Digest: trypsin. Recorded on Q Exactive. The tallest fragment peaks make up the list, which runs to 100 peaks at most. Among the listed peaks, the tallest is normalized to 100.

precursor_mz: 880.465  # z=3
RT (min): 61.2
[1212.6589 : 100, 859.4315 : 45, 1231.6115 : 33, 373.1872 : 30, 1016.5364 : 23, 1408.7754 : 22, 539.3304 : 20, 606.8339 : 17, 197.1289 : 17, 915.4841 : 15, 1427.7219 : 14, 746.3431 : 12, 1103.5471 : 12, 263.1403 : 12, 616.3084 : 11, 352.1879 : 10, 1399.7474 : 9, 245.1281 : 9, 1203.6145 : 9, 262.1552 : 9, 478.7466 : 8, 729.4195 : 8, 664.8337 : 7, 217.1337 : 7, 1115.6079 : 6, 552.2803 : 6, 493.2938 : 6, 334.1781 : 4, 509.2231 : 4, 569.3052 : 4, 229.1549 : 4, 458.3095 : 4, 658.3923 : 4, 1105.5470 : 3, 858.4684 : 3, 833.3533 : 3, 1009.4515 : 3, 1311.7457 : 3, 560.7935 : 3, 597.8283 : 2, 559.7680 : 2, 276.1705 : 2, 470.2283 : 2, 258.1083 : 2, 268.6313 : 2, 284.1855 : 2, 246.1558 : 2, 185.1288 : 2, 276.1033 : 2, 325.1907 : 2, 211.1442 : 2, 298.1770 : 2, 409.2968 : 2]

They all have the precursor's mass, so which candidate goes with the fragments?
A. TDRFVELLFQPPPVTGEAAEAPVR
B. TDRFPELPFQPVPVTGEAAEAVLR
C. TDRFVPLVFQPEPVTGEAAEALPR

B
The matched b and y ions number 1 for A, 20 for B and 1 for C.

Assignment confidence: 99%
Fragment matches: 458.31 is y4, 658.39 is y6, 729.42 is y7, 858.47 is y8, 915.48 is y9, 1016.54 is y10, 1115.61 is y11, 1212.66 is y12, 606.83 is y12++, 1408.78 is y14, 373.19 is b3, 746.34 is b6, 859.43 is b7, 478.75 is b8++, 1103.55 is b9, 552.28 is b9++, 1231.61 is b10, 616.31 is b10++, 664.83 is b11++, 1427.72 is b12, 597.83 is y12-H2O++, 470.23 is b8-NH3++, 1203.61 is a10, 197.13 is int PV, 211.14 is int LP, 217.13 is int FP-CO, 245.13 is int FP, 258.11 is int GEA, 298.18 is int PVT, 569.31 is int PFQPV